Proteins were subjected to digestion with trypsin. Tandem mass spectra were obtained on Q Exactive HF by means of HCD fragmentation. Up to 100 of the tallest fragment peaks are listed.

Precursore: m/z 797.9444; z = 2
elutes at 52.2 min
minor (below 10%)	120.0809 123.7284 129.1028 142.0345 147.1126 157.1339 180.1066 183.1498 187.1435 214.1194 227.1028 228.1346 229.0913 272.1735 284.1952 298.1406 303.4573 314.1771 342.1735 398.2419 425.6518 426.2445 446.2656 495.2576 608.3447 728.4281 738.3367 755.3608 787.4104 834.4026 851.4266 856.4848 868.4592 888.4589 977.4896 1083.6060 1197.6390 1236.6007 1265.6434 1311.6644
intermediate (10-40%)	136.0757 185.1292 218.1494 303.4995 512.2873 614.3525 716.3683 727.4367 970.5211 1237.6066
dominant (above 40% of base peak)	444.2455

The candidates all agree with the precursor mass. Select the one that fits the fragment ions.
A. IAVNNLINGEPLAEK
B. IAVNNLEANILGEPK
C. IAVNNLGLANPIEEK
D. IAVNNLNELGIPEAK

D, peptide IAVNNLNELGIPEAK.

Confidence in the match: 0.99
Annotation: y1-H2O at 129.1028 | y1 at 147.1126 | a2 at 157.1339 | b2 at 185.1292 | internal VN at 214.1194 | y2 at 218.1494 | internal PE at 227.1028 | internal NL at 228.1346 | internal NN at 229.0913 | b3 at 284.1952 | internal PEA at 298.1406 | b4 at 398.2419 | y4 at 444.2455 | b5-NH3 at 495.2576 | b5 at 512.2873 | b6-NH3 at 608.3447 | y6 at 614.3525 | y7 at 727.4367 | b8-NH3 at 851.4266 | y8 at 856.4848 | b8 at 868.4592 | y9 at 970.5211 | y10 at 1083.6060 | y11 at 1197.6390 | y12 at 1311.6644